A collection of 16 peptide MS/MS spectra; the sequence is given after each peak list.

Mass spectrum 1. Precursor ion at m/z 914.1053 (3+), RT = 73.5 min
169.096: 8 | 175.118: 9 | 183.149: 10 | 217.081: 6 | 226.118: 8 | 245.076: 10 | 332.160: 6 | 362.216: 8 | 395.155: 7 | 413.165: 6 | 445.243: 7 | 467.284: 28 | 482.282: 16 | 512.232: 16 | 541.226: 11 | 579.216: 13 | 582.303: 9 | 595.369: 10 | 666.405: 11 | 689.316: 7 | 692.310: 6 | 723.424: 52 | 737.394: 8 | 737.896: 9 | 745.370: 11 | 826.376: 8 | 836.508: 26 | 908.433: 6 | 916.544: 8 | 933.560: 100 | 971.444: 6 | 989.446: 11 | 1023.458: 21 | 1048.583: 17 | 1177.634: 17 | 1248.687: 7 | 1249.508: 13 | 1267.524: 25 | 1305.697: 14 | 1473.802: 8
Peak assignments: 482.28 y(4), 595.37 y(5), 666.41 y(6), 723.42 y(7), 362.22 y(7)(2+), 836.51 y(8), 933.56 y(9), 467.28 y(9)(2+), 1048.58 y(10), 1177.63 y(11), 1248.69 y(12), 1305.70 y(13), 1473.80 y(15), 737.39 y(15)(2+), 245.08 b(2), 413.17 b(4), 689.32 b(6), 826.38 b(7), 989.45 b(8), 1267.52 b(10), 916.54 y(9)-17, 395.16 b(4)-18, 1249.51 b(10)-18, 217.08 a(2), 908.43 prec-17(3+), 169.10 internal-PA, 226.12 internal-PAG, 332.16 internal-PAY, 445.24 internal-PAYL, 541.23 internal-PAGAED, 579.22 internal-HYYD, 582.30 internal-PAYLH, 745.37 internal-PAYLHY, 737.90 y(15)(2+) isotope
Peptide call: EDPAYLHYYDPAGAEDPLGAIHLRG, very high
Mods: none | Precursor mass error: +0.4 ppm | Backbone bonds with an ion: 16 of 24 | Order not shown by the fragments: E1-D2, P3-A4, Y5-L6, Y9-D10, P11-A12, H22-G25

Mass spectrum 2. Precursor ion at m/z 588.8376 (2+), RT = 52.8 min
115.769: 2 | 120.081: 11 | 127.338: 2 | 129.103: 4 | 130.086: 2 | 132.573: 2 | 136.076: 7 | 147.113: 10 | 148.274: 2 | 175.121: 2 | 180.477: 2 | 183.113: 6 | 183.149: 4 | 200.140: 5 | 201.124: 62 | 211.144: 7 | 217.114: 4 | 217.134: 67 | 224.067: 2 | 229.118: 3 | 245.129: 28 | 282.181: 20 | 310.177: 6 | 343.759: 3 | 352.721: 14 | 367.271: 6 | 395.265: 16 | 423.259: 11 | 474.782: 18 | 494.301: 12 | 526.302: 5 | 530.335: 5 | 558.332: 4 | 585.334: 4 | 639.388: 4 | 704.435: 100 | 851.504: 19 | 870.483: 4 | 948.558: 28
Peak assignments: 147.11 y(1), 310.18 y(2), 423.26 y(3), 494.30 y(4), 704.44 y(6), 352.72 y(6)(2+), 851.50 y(7), 948.56 y(8), 474.78 y(8)(2+), 229.12 b(2), 129.10 y(1)-18, 130.09 y(1)-17, 201.12 a(2), 183.15 internal-LP-28, 211.14 internal-LP, 217.13 internal-PF-28, 245.13 internal-PF, 282.18 internal-PLA, 395.27 internal-PLAL, 526.30 internal-PFPLA, 558.33 internal-PLALY, 639.39 internal-PFPLAL, 120.08 imm. F, 136.08 imm. Y
Peptide call: N(+0.98)LPFPLALYK, very high
Mods: deamidation on N1 | Precursor mass error: +1.4 ppm | Backbone bonds with an ion: 7 of 9 | Order not shown by the fragments: N1-L2, P5-L6

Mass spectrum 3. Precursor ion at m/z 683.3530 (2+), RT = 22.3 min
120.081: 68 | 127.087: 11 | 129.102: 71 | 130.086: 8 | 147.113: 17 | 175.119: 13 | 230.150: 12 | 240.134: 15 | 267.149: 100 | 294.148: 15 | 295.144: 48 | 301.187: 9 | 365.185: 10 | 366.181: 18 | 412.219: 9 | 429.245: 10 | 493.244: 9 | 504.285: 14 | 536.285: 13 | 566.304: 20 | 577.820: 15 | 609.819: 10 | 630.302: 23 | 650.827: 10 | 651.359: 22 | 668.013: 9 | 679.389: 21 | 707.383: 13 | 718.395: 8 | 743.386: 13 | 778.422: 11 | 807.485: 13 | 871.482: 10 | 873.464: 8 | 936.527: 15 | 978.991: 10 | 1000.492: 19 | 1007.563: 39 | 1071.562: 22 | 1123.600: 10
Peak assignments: 147.11 y(1), 294.15 y(2), 365.19 y(3), 493.24 y(4), 630.30 y(5), 743.39 y(6), 871.48 y(7), 1071.56 y(9), 536.29 y(9)(2+), 609.82 y(10)(2+), 295.14 b(2), 366.18 b(3), 873.46 b(7), 129.10 y(1)-18, 130.09 y(1)-17, 230.15 y(2)-64, 301.19 y(3)-64, 429.25 y(4)-64, 566.30 y(5)-64, 679.39 y(6)-64, 807.49 y(7)-64, 936.53 y(8)-64, 1007.56 y(9)-64, 504.29 y(9)-64(2+), 577.82 y(10)-64(2+), 718.40 b(6)-18, 267.15 a(2), 120.08 imm. F
Peptide call: FFAEKLHQAM(+15.99)K, very high
Mods: oxidation on M10 | Precursor mass error: +0.3 ppm | Backbone bonds with an ion: 10 of 10 | Order not shown by the fragments: none

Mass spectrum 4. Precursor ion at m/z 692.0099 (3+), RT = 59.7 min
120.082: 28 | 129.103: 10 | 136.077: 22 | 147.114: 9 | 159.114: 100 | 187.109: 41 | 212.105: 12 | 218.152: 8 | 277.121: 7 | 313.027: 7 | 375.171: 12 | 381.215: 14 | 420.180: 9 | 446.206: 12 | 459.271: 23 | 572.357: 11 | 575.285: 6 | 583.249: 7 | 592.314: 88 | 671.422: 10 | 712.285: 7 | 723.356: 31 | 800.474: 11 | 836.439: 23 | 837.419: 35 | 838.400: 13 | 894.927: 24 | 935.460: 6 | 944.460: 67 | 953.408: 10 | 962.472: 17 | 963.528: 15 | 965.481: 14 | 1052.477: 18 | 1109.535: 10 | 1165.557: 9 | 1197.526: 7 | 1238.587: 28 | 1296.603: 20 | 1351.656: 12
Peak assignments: 147.11 y(1), 218.15 y(2), 381.22 y(3), 592.31 y(5), 723.36 y(6), 836.44 y(7), 965.48 y(8), 837.42 y(13)(2+), 894.93 y(14)(2+), 944.46 y(15)(2+), 187.11 b(2), 962.47 b(8), 1109.54 b(9), 1238.59 b(10), 1351.66 b(11), 129.10 y(1)-18, 575.29 y(5)-17, 935.46 y(15)-18(2+), 838.40 b(14)-18(2+), 159.11 a(2), 212.11 internal-PN, 277.12 internal-EF, 375.17 internal-PNY, 446.21 internal-PNYA, 120.08 imm. F, 136.08 imm. Y
Peptide call: SVVDEREFFEIMPNYAK, very high
Mods: none | Precursor mass error: +9.7 ppm | Backbone bonds with an ion: 11 of 16 | Order not shown by the fragments: S1-V2, E5-F8, P13-N14

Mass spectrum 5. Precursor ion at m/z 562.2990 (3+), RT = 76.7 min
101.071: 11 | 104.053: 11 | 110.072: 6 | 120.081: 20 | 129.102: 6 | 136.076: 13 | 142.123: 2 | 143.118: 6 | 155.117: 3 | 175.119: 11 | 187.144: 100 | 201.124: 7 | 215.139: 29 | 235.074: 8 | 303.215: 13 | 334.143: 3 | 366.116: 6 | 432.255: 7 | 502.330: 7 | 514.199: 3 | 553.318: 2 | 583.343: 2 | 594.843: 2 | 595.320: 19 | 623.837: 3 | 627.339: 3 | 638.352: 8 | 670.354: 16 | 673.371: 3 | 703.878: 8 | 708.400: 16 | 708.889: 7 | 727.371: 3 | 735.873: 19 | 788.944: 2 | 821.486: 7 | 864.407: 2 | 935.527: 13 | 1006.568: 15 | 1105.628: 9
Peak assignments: 175.12 y(1), 303.22 y(2), 432.26 y(3), 595.32 y(4), 708.40 y(5), 821.49 y(6), 935.53 y(7), 1006.57 y(8), 1105.63 y(9), 553.32 y(9)(2+), 670.35 y(11)(2+), 735.87 y(12)(2+), 215.14 b(2), 864.41 b(8), 638.35 y(11)-64(2+), 703.88 y(12)-64(2+), 727.37 y(12)-17(2+), 187.14 a(2), 235.07 internal-SM(+15.99), 334.14 internal-SM(+15.99)V, 366.12 internal-MSM(+15.99), 104.05 imm. M, 136.08 imm. Y
Peptide call: TLMSM(+15.99)VANLLYEKR, high
Mods: oxidation on M5 | Precursor mass error: +3.8 ppm | Backbone bonds with an ion: 11 of 13 | Order not shown by the fragments: T1-L2, S4-M5

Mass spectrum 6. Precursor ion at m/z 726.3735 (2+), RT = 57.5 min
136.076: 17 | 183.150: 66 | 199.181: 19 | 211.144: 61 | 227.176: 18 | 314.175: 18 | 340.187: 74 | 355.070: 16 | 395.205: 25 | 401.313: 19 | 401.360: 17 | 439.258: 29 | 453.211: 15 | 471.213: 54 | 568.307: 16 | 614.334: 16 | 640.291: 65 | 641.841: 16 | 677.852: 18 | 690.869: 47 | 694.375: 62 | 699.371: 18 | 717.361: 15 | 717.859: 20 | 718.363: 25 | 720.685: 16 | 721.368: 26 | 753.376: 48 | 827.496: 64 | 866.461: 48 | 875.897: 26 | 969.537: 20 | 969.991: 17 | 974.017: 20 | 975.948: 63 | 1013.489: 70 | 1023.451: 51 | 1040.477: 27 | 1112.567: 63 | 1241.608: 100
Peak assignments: 395.21 y(3), 640.29 y(5), 753.38 y(6), 866.46 y(7), 1013.49 y(8), 1112.57 y(9), 1241.61 y(10), 677.85 y(11)(2+), 211.14 b(2), 340.19 b(3), 439.26 b(4), 699.37 b(6), 183.15 a(2), 694.38 prec-64(2+), 717.86 prec-17(2+), 199.18 internal-LL-28, 227.18 internal-LL, 136.08 imm. Y, 718.36 prec-17(2+) isotope
Peptide call: PLEVM(+15.99)LLNMGYR, very high
Mods: oxidation on M5 | Precursor mass error: +0.8 ppm | Backbone bonds with an ion: 8 of 11 | Order not shown by the fragments: N8-M9, G10-R12

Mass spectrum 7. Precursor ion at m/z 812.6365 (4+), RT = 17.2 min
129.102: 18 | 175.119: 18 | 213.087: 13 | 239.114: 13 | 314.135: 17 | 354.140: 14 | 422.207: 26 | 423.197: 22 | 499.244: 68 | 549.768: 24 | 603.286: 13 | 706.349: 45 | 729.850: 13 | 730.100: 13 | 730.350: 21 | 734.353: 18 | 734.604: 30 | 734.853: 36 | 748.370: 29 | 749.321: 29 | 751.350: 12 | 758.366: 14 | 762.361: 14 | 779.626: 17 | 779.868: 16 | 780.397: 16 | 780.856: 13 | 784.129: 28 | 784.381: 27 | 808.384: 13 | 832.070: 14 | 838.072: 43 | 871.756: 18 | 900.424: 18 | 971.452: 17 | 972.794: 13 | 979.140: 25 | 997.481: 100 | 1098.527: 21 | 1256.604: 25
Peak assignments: 175.12 y(1), 706.35 y(8), 422.21 y(9)(2+), 900.42 y(10), 997.48 y(11), 499.24 y(11)(2+), 1098.53 y(12), 549.77 y(12)(2+), 1256.60 y(28)(2+), 838.07 y(28)(3+), 871.76 y(29)(3+), 734.35 y(32)(4+), 213.09 b(2), 314.14 b(3), 971.45 b(21)(2+), 808.38 prec-17(4+), 239.11 internal-HT, 423.20 internal-TPSH, 734.60 y(32)(4+) isotope, 734.85 y(32)(4+) 2nd isotope
Peptide call: DPTPSHTPAGAATPGRGDTPGHATPGHGGATSSAR, high
Mods: none | Precursor mass error: +0.6 ppm | Backbone bonds with an ion: 11 of 34 | Order not shown by the fragments: D1-P2, P4-H6, P8-G21, H22-A23, G28-A34

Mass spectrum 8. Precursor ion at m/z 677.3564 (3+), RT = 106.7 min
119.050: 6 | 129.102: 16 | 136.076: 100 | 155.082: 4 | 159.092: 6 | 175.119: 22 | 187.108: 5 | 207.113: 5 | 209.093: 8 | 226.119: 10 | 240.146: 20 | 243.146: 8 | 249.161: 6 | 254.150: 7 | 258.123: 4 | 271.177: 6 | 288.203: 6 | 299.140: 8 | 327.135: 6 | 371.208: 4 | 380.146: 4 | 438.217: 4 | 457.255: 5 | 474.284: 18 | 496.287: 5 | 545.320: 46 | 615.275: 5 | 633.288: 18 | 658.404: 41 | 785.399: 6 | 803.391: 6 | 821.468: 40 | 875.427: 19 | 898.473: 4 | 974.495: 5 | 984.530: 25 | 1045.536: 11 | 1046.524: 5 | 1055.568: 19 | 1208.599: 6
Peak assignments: 175.12 y(1), 288.20 y(2), 474.28 y(3), 545.32 y(4), 658.40 y(5), 821.47 y(6), 984.53 y(7), 1055.57 y(8), 243.15 b(2), 496.29 b(5), 875.43 b(8), 438.22 b(8)(2+), 974.50 b(9), 1045.54 b(10), 1208.60 b(11), 271.18 y(2)-17, 457.26 y(3)-17, 226.12 b(2)-17, 155.08 internal-PG, 254.15 internal-PGV, 258.12 internal-AW, 299.14 internal-YY-28, 327.14 internal-YY, 371.21 internal-LAW, 380.15 internal-YTD, 633.29 internal-PGVYTD, 136.08 imm. Y, 159.09 imm. W
Peptide call: NKPGVYTDVAYYLAWIR as its M+1 isotope, high
Mods: none | Backbone bonds with an ion: 11 of 16 | Order not shown by the fragments: N1-K2, P3-V5, Y6-D8

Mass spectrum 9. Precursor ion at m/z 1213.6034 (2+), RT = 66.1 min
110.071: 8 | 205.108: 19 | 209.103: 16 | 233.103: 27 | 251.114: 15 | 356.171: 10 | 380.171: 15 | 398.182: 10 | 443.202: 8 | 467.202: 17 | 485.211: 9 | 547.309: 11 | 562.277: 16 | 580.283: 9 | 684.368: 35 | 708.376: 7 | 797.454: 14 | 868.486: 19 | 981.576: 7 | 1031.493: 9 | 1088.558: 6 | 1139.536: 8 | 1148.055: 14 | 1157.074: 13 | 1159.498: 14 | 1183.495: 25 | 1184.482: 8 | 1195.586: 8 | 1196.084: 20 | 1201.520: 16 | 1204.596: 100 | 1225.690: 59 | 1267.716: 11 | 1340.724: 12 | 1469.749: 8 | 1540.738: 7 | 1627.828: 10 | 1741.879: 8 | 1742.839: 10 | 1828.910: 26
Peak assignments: 547.31 y(5), 684.37 y(6), 797.45 y(7), 868.49 y(8), 981.58 y(9), 1225.69 y(11), 1340.72 y(12), 1469.75 y(13), 1627.83 y(15), 1741.88 y(16), 1828.91 y(17), 1088.56 y(20)(2+), 1157.07 y(21)(2+), 251.11 b(2), 398.18 b(3), 485.21 b(4), 1201.52 b(11), 1742.84 b(16), 1148.06 b(21)(2+), 233.10 b(2)-18, 380.17 b(3)-18, 467.20 b(4)-18, 580.28 b(5)-18, 1183.50 b(11)-18, 1184.48 b(11)-17, 1031.49 b(19)-18(2+), 1139.54 b(21)-17(2+), 1204.60 prec-18(2+), 209.10 internal-HA, 110.07 imm. H
Peptide call: (+42.01)-AHFSISNSAEDPFIAIHAESKL, very high
Mods: acetylation on the N-terminus | Precursor mass error: +0.4 ppm | Backbone bonds with an ion: 16 of 21 | Order not shown by the fragments: S8-A9, P12-F13, A18-K21

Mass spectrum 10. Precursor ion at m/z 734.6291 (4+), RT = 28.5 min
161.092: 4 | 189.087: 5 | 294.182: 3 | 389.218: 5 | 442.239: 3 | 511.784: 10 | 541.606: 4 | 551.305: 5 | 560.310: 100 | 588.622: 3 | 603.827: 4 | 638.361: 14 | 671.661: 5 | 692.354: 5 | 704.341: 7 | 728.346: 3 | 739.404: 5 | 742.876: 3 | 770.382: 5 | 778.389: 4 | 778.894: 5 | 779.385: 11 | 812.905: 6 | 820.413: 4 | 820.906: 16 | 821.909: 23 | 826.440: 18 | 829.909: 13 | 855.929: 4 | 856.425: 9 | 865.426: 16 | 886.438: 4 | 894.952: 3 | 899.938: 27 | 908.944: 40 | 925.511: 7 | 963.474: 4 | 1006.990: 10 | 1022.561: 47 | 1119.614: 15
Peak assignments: 442.24 y(4), 638.36 y(6), 739.40 y(7), 826.44 y(8), 925.51 y(9), 1022.56 y(10), 511.78 y(10)(2+), 1119.61 y(11), 560.31 y(11)(2+), 603.83 y(12)(2+), 855.93 y(18)(2+), 963.47 y(20)(2+), 779.39 b(15)(2+), 829.91 b(16)(2+), 865.43 b(17)(2+), 908.94 b(18)(2+), 551.31 y(11)-18(2+), 770.38 b(15)-18(2+), 820.91 b(16)-18(2+), 856.43 b(17)-18(2+), 899.94 b(18)-18(2+), 161.09 internal-ST-28, 189.09 internal-ST, 294.18 internal-PPV, 389.22 internal-PYK
Peptide call: SSPYKPRPPQSSTGSTASPPVSTPVTGHK, high
Mods: none | Precursor mass error: +1.3 ppm | Backbone bonds with an ion: 12 of 28 | Order not shown by the fragments: S1-P9, Q10-S11, S12-S15, P24-V25, T26-K29

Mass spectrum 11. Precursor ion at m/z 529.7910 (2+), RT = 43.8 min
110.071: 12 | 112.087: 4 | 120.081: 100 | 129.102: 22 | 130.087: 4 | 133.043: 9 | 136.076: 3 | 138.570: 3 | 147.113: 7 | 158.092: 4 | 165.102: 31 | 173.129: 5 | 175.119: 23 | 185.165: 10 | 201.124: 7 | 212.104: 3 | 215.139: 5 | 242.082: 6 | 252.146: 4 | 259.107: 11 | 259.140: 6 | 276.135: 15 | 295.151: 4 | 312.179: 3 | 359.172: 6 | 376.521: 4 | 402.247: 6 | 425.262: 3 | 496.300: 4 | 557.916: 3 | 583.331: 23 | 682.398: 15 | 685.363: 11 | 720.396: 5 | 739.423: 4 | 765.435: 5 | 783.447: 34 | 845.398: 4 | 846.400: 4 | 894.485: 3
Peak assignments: 175.12 y(1), 312.18 y(2), 425.26 y(3), 496.30 y(4), 583.33 y(5), 682.40 y(6), 783.45 y(7), 276.14 b(2), 158.09 y(1)-17, 295.15 y(2)-17, 765.44 y(7)-18, 894.49 y(8)-17, 259.11 b(2)-17, 359.17 b(3)-18, 173.13 internal-TV-28, 201.12 internal-TV, 110.07 imm. H, 112.09 imm. R-17, 120.08 imm. F
Peptide call: FQTVSALHR, very high
Mods: none | Precursor mass error: +0.5 ppm | Backbone bonds with an ion: 7 of 8 | Order not shown by the fragments: F1-Q2

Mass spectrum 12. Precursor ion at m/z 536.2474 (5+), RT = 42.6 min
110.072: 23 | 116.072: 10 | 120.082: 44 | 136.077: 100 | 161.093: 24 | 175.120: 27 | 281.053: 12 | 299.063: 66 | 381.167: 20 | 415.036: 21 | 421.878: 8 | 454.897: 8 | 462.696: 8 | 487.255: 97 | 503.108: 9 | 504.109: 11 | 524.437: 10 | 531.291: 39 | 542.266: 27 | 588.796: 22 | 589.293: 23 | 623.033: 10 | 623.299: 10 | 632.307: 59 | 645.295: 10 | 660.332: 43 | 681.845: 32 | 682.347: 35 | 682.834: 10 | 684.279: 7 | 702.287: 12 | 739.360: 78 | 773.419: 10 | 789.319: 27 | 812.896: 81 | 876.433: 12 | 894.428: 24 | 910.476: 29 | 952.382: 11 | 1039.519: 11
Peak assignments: 175.12 y(1), 531.29 y(5), 660.33 y(6), 773.42 y(7), 910.48 y(8), 1039.52 y(9), 588.80 y(10)(2+), 632.31 y(11)(2+), 421.88 y(11)(3+), 681.85 y(12)(2+), 454.90 y(12)(3+), 739.36 y(13)(2+), 812.90 y(14)(2+), 542.27 y(14)(3+), 894.43 y(15)(2+), 623.30 y(11)-18(2+), 161.09 a(2), 110.07 imm. H, 120.08 imm. F, 136.08 imm. Y, 589.29 y(10)(2+) isotope, 682.35 y(12)(2+) isotope
Peptide call: TSGEHTNYYFDVSHEHLEGALDR, very high
Mods: none | Precursor mass error: +6.2 ppm | Backbone bonds with an ion: 12 of 22 | Order not shown by the fragments: T1-Y8, G19-D22

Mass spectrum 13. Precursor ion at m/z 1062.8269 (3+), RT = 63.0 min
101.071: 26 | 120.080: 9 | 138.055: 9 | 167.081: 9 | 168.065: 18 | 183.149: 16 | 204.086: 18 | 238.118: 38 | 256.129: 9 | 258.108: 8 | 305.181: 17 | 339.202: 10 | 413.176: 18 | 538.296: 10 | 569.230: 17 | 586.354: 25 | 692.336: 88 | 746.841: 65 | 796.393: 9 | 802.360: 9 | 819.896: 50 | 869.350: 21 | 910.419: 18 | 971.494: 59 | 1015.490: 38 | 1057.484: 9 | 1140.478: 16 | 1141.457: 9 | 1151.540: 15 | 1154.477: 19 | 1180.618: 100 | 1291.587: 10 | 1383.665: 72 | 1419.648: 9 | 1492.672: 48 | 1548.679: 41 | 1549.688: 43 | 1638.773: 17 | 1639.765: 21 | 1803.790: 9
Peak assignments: 305.18 y(3), 586.35 y(6), 971.49 y(10), 1383.67 y(16), 692.34 y(16)(2+), 1638.77 y(19), 819.90 y(19)(2+), 796.39 b(8), 1057.48 b(11), 1291.59 b(13), 1419.65 b(15), 1548.68 b(16), 238.12 internal-PSA-18, 256.13 internal-PSA, 258.11 internal-GAE, 339.20 internal-PALG, 413.18 internal-PGGGGS, 101.07 imm. Q, 120.08 imm. F, 1549.69 b(16) isotope, 1639.77 y(19) isotope
Peptide call: AATQSHSISSSSFGAEPSAPGGGGSPGAC(+57.02)PALGTK, high
Mods: carbamidomethylation on C29 | Precursor mass error: -3.0 ppm | Backbone bonds with an ion: 9 of 34 | Order not shown by the fragments: A1-I8, S12-F13, G14-A15, P17-A19, P20-S25, P26-C29, P30-L32, G33-K35

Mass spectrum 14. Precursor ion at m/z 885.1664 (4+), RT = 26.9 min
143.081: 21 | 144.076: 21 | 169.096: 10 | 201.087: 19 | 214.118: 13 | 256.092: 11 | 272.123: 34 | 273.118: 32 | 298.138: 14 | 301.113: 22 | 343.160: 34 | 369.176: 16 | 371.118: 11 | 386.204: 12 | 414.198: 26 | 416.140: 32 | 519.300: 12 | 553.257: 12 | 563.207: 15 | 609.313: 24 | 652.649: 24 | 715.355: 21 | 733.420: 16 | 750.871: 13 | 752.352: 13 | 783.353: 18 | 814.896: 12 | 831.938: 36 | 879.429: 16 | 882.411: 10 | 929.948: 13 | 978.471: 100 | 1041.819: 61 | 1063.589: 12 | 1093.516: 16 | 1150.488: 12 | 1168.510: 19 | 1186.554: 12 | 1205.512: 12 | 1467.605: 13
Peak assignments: 519.30 y(4), 609.31 y(11)(2+), 715.36 y(13)(2+), 750.87 y(14)(2+), 814.90 y(15)(2+), 879.43 y(16)(2+), 929.95 y(17)(2+), 978.47 y(18)(2+), 652.65 y(18)(3+), 1093.52 y(20)(2+), 1186.55 y(22)(2+), 1041.82 y(29)(3+), 143.08 b(2), 272.12 b(3), 343.16 b(4), 414.20 b(5), 386.20 a(5), 169.10 internal-AP, 201.09 internal-AE, 369.18 internal-EAAP, 553.26 internal-PPTQE
Peptide call: AAEAAPPTQEAQGETEPTEQAPDALEQAADTSRR as its M+1 isotope, high
Mods: none | Backbone bonds with an ion: 14 of 33 | Order not shown by the fragments: P6-Q12, G13-E14, T15-E16, P22-D23, A24-D30, T31-R34

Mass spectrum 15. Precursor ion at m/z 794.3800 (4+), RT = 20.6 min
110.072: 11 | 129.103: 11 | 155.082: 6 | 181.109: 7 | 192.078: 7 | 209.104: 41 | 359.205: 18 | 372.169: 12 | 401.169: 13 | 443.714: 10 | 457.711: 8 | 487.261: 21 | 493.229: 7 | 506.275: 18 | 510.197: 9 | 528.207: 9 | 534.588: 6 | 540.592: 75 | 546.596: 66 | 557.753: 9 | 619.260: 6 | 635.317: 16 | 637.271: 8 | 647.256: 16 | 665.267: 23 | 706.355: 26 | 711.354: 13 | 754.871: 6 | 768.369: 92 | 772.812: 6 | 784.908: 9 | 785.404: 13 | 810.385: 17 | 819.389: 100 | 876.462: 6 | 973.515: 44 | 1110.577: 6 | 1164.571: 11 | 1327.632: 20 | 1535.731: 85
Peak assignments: 359.21 y(3), 506.28 y(4), 635.32 y(5), 706.36 y(6), 876.46 y(8), 973.52 y(9), 487.26 y(9)(2+), 1110.58 y(10), 711.35 y(13)(2+), 754.87 y(14)(2+), 819.39 y(15)(2+), 546.60 y(15)(3+), 810.39 y(15)-18(2+), 155.08 internal-PG, 110.07 imm. H
Peptide call: (+43.01)-ESRGSESGIFTNTKESSSHHPGIAEFPSR, high
Mods: carbamylation on the N-terminus | Precursor mass error: +4.6 ppm | Backbone bonds with an ion: 10 of 28 | Order not shown by the fragments: E1-K14, S17-H19, G22-I23, P27-R29

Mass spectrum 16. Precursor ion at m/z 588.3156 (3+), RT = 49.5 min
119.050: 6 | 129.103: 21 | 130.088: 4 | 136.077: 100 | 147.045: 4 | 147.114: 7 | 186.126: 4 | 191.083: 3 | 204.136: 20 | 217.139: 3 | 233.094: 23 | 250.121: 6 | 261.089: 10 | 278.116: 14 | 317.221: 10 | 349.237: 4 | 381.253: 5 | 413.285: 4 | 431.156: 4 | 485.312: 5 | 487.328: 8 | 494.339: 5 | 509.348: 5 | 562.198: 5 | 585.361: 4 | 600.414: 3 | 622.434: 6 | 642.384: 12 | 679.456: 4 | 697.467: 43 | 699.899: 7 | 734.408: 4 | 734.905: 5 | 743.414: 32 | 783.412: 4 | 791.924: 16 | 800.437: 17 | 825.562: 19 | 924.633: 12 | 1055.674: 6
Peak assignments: 147.11 y(1), 204.14 y(2), 317.22 y(3), 487.33 y(5), 600.41 y(6), 697.47 y(7), 349.24 y(7)(2+), 825.56 y(8), 413.29 y(8)(2+), 924.63 y(9), 1055.67 y(10), 585.36 y(11)(2+), 642.38 y(12)(2+), 699.90 y(13)(2+), 743.41 y(14)(2+), 800.44 y(15)(2+), 278.12 b(2), 129.10 y(1)-18, 130.09 y(1)-17, 186.13 y(2)-18, 734.41 y(14)-18(2+), 734.91 y(14)-17(2+), 791.92 y(15)-17(2+), 261.09 b(2)-17, 250.12 a(2), 381.25 internal-PLGL, 431.16 internal-NSDN, 494.34 internal-PLGLL, 136.08 imm. Y
Peptide call: YNSDNNMVKPLGLLGK, very high
Mods: none | Precursor mass error: +9.4 ppm | Backbone bonds with an ion: 14 of 15 | Order not shown by the fragments: G12-L13

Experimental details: Taxon: Homo sapiens. Acquired with HCD fragmentation.